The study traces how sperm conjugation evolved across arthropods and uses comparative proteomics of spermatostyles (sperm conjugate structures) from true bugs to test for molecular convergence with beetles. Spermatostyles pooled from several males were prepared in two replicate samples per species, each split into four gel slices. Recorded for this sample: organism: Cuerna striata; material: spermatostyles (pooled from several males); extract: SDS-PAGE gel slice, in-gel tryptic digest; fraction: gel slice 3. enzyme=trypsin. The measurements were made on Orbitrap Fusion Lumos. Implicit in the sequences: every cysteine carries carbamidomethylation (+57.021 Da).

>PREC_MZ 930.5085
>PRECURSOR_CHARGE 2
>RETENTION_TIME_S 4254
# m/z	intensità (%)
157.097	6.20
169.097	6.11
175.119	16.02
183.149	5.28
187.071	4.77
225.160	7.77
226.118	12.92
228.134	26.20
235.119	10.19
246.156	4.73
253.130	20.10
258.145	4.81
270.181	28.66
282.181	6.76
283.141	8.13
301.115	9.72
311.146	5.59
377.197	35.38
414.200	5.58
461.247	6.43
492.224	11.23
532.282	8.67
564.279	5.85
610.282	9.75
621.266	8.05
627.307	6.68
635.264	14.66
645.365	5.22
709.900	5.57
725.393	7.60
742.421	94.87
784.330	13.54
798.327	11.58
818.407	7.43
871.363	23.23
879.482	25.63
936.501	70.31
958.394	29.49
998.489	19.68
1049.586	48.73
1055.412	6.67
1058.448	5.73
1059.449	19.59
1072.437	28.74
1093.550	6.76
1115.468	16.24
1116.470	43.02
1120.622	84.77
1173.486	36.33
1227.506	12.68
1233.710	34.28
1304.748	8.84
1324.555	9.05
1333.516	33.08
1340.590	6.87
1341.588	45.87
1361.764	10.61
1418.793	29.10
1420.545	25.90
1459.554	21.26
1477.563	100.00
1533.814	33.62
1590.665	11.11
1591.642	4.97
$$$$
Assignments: y1 +R at 175.119; y2 +A at 246.156; y5 +ASG at 461.247; y6 +A at 532.282; y7 +L at 645.365; y8 +P at 742.421; y9 +H at 879.482; y10 +G at 936.501; y11 +L at 1049.586; y12 +A at 1120.622; y13 +I at 1233.710; y14 +A at 1304.748; y15 +G at 1361.764; y16 +G at 1418.793; y16(2+) at 709.900; y17 +N[Deamidated] at 1533.814; b2 +LN at 228.134; b7 at 627.307; y8-NH3 at 725.393; b7-NH3 at 610.282; int(HP) at 235.119; int(PLA) at 282.181; int(N[Deamidated]GGA) at 301.115
Proposed sequence: LNVN[Deamidated]GGAIALGHPLAASGAR
Confidence in the match: near certain
Monoisotopic mass: 1859.0013 Da; Precursor mass error: +0.6 ppm; Explained intensity: 44%; Backbone bonds with an ion: 16 of 19; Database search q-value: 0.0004; Observed mass: 1859.002 Da; Order not fixed by the main ion series: L1-N2, A16-G18